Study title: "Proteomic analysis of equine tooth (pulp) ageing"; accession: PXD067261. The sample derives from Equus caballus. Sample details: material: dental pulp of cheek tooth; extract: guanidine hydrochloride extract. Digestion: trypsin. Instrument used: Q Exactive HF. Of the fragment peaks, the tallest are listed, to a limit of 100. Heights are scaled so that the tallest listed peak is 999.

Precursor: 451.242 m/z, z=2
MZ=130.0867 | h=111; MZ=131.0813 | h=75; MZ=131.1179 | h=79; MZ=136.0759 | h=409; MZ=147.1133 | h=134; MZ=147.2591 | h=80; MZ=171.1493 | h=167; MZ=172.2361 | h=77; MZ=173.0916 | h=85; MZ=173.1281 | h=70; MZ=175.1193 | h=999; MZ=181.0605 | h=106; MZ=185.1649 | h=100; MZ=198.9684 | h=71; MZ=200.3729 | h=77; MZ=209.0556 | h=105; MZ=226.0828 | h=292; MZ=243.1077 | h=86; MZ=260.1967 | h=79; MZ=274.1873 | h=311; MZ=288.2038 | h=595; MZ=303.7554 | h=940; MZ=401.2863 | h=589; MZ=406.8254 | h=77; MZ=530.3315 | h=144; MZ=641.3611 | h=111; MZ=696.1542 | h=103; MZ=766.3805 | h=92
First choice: ENQELLR - favoured
Assignments: 175.1193 (y1); 288.2038 (y2); 401.2863 (y3); 530.3315 (y4); 641.3611 (y5-NH3); 226.0828 (b2-H2O); 243.1077 (internal-NQ)